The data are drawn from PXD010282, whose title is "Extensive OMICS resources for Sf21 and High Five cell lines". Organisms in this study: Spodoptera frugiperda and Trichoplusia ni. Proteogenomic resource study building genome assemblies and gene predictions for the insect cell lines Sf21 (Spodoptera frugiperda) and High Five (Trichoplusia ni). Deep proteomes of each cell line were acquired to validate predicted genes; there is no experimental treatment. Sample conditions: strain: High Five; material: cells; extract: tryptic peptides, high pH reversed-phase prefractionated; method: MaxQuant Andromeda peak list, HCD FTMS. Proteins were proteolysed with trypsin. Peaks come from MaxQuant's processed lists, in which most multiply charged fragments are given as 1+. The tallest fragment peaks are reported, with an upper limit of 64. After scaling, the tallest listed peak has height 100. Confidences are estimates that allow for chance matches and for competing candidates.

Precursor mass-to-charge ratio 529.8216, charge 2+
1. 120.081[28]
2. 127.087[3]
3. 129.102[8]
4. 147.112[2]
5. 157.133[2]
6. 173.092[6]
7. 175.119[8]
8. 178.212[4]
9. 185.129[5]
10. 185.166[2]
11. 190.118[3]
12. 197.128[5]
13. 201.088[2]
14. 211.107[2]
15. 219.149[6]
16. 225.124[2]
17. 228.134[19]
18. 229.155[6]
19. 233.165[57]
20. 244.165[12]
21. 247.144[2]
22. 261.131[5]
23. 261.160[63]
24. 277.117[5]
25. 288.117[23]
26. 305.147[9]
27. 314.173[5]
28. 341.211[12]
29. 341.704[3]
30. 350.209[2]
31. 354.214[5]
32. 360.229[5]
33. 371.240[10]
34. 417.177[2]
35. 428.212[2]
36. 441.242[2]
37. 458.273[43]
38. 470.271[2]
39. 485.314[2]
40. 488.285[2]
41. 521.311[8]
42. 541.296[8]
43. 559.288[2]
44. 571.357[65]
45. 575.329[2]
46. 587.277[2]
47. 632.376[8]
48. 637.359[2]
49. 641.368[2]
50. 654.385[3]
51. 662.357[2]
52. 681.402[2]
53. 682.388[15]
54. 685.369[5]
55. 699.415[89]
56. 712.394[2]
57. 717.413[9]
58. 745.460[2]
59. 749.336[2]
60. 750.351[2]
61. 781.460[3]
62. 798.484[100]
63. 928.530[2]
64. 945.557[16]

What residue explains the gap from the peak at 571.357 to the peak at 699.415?
The gap is 128.058, which matches glutamine (Q), residue mass 128.059.

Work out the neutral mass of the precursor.
1057.629 Da, obtained as 2 × (m/z − 1.00728).

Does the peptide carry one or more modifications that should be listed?
The answer is no.

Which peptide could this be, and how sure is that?
LFVQLSPVR
Reliability: secure

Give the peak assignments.
798.484 (y7), 699.415 (y6), 571.357 (y5), 261.160 (b2), 233.165 (a2), 458.273 (y4), 120.081 (imm. F), 228.134 (int VQ), 945.557 (y8), 682.388 (y6-NH3), 371.240 (y3), 175.119 (y1), 521.311 (parent-NH3^2), 219.149 (int FV-CO), 197.128 (int PV), 354.214 (y3-NH3), 360.229 (b3), 781.460 (y7-NH3), 488.285 (b4), 247.144 (int FV), 681.402 (y6-H2O), 470.271 (b4-H2O), 441.242 (y4-NH3), 350.209 (y6^2), 928.530 (y8-NH3)

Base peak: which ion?
m/z 798.484: y7, the last 7 residues (VQLSPVR), charge 1+.

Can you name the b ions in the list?
b2, b3 and b4.

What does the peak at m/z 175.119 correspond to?
The identity of the m/z 175.119 peak is y1: the last residue (R), charge 1+.

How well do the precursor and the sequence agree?
Taking 529.8215 as the calculated m/z, the error equals +0.2 ppm.